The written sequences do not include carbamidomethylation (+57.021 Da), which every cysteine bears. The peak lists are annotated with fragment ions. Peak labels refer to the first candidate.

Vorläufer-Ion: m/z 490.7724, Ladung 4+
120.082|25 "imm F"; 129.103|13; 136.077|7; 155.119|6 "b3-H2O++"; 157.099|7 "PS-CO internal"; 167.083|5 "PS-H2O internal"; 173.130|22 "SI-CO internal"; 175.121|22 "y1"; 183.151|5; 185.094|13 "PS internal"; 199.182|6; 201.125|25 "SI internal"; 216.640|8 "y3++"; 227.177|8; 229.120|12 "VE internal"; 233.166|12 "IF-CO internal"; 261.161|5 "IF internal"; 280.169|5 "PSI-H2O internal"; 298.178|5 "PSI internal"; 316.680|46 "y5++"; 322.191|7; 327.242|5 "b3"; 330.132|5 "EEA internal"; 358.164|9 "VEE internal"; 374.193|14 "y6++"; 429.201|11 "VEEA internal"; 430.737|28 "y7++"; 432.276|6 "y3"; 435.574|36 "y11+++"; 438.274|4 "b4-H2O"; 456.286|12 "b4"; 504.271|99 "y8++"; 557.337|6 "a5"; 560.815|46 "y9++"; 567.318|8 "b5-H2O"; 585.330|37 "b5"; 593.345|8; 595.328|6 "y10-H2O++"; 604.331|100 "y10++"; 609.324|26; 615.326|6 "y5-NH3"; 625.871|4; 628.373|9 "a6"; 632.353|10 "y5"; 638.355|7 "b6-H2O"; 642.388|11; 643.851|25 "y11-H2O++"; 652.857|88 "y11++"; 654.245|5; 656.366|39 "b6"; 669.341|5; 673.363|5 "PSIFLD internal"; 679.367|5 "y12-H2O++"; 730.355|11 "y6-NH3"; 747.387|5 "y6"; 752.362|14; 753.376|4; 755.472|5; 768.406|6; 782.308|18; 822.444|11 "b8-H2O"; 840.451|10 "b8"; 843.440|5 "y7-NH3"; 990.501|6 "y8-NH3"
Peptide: KVVEEAPSIFLDAETRR
Estimated confidence: 99%
Modified residues: none; Precursor mass error: +9.1 ppm; Share of listed intensity explained: 86%; Bond coverage: 12 of 16; Organism: Homo sapiens; Measured neutral mass: 1959.060 Da

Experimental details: The sample derives from Homo sapiens. Fragmentation used: HCD.